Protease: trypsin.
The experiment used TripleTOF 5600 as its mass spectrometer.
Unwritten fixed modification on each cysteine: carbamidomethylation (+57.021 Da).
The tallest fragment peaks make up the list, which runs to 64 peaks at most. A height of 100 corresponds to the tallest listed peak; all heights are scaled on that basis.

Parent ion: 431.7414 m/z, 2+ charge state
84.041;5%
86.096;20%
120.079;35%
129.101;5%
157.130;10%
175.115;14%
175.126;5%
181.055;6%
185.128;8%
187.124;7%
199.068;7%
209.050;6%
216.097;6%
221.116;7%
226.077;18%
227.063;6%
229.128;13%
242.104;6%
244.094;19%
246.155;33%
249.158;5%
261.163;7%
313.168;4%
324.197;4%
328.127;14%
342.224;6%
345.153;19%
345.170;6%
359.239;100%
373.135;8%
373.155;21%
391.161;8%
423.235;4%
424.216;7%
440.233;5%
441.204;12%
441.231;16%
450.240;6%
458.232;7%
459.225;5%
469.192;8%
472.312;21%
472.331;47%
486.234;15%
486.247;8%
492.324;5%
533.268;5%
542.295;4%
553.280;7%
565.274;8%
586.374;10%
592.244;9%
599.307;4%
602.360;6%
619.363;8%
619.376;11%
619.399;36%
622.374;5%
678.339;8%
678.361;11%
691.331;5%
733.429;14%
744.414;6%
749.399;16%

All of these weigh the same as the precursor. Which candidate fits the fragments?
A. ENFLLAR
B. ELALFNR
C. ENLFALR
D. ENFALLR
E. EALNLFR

Candidate A. Matching the b and y ions to the spectrum gives 7 for A, 1 for B, 4 for C, 5 for D and 1 for E.

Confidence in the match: 99%
Labelled peaks:
86.10,L/I immonium
120.08,F immonium
185.13,internal-LA
216.10,a2+
227.06,b2-NH3+
229.13,y2-NH3+
244.09,b2+
246.16,y2+
359.24,y3+
373.16,b3-H2O+
391.16,b3+
423.24,p-NH3++
472.33,y4+
486.23,b4-H2O+
599.31,b5-H2O+
602.36,y5-NH3+
619.40,y5+
733.43,y6+